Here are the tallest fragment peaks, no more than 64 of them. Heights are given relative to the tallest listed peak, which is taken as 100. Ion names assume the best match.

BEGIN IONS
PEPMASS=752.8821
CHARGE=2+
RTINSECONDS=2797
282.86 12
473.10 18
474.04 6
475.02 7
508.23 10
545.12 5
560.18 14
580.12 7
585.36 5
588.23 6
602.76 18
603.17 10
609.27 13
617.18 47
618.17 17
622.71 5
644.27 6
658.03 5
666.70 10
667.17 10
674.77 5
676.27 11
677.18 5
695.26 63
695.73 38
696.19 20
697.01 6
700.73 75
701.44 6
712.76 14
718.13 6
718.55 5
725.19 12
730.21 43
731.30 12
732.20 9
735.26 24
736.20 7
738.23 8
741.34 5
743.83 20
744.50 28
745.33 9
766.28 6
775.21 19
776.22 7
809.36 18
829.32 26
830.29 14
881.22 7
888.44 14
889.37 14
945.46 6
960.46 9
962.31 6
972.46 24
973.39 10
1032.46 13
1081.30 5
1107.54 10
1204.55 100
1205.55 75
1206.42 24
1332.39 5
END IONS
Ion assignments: 473.10 y5 | 560.18 y6 | 617.18 y7 | 730.21 y8 | 829.32 y9 | 960.46 y10 | 1107.54 y11 | 1204.55 y12 | 602.76 y12²⁺ | 666.70 y13²⁺ | 695.26 y14²⁺ | 545.12 b5 | 676.27 b6 | 775.21 b7 | 888.44 b8 | 945.46 b9 | 1032.46 b10 | 743.83 parent-H2O²⁺ | 474.04 y5 M+1 | 618.17 y7 M+1 | 677.18 b6 M+1 | 731.30 y8 M+1 | 776.22 b7 M+1 | 830.29 y9 M+1 | 1205.55 y12 M+1
Top candidate: DGKPFMVIGSPGGSR
Confidence: 99%
Chemical formula: C65H105N19O20S | Intensity explained: 54% | Bonds covered: 10 of 14 | Order not fixed by the main ion series: P11-R15

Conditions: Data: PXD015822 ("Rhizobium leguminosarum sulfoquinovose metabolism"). The material is from Rhizobium cf. leguminosarum. Recorded for this sample: material: whole cell lysate; treatment: sulfoquinovose. The proteins underwent trypsin digestion. MS/MS on LTQ Orbitrap Elite, fragmentation by CID. MS2 resolution: low (0.5 m/z tolerance).